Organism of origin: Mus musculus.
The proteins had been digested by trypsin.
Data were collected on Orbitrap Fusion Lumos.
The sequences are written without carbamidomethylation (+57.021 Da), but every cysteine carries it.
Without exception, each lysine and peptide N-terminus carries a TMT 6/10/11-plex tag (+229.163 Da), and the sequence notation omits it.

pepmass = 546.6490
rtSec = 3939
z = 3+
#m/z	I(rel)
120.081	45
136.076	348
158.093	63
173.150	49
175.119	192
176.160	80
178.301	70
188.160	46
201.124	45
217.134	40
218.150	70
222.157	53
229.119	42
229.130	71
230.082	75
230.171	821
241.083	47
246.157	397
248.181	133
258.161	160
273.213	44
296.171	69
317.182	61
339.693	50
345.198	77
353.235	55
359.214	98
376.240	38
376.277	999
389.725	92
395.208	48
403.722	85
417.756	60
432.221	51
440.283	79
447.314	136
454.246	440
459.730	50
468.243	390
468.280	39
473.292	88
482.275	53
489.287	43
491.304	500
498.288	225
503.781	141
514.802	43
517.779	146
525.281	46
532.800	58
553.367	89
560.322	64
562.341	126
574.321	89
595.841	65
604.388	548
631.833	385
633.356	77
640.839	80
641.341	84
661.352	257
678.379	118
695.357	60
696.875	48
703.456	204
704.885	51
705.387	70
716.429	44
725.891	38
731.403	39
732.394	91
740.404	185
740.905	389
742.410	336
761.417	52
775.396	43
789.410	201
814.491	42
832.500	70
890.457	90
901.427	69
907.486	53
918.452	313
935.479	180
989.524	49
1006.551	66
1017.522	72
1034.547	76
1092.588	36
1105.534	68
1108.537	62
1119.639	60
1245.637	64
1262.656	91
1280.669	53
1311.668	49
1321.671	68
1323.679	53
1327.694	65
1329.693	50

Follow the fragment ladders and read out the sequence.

The precursor at m/z 546.6490, charge 3+, has a neutral mass of 1636.925 Da.

For the y series, read from the C-terminus and start from water plus a proton (19.018):
y1 376.277: +357.259 = K(+229.16)
y2 491.304: +115.027 = D
y3 604.388: +113.084 = L/I
y4 703.456: +99.068 = V
y5 832.500: +129.044 = E
MH+ minus the last y ion: 805.43 = a stretch that the mass alone does not identify

b series, N-terminal end first, starting from the mass of a proton (1.007):
b1 359.214: +358.207 = E with the terminal +229.16
b3 678.379: +319.165 = a gap that may be R + Y (this step gives no order)
b5 935.479: +257.100 = a gap that may be A + W, or C(+57.02) + P, or E + Q (this step gives no order)
b6 1034.547: +99.068 = V
b8 1262.656: +228.109 = a gap that may be D + L/I, or E + V, or M + P (this step gives no order)
Interval from the last b ion to the full peptide (MH+ less H2O): 357.27 = K(+229.16)

Across the two ladders, b 678.379 to the complement of y 832.500: 128.06 = Q

Result: E{319.165}QEVLDK, incomplete where a mass is shown. I and L are not distinguished.

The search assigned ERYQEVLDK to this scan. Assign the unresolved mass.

319.165: RY, 319.164 by calculation
Its calculated mass is 1636.919 Da, and the precursor gives 1636.925.

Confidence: 0.99
Peaks accounted for:
- 376.277: y(1)
- 491.304: y(2)
- 246.157: y(2)++
- 604.388: y(3)
- 703.456: y(4)
- 832.500: y(5)
- 359.214: b(1)
- 258.161: b(2)++
- 678.379: b(3)
- 339.693: b(3)++
- 403.722: b(4)++
- 935.479: b(5)
- 468.243: b(5)++
- 1034.547: b(6)
- 517.779: b(6)++
- 574.321: b(7)++
- 1262.656: b(8)
- 631.833: b(8)++
- 473.292: y(2)-H2O
- 814.491: y(5)-H2O
- 498.288: b(2)-NH3
- 661.352: b(3)-NH3
- 789.410: b(4)-NH3
- 395.208: b(4)-NH3++
- 918.452: b(5)-NH3
- 459.730: b(5)-NH3++
- 1017.522: b(6)-NH3
- 1245.637: b(8)-NH3
- 907.486: a(5)
- 1006.551: a(6)
- 201.124: int(EV-CO)
- 229.119: int(EV)
- 136.076: Y immonium
- 230.171: whole tag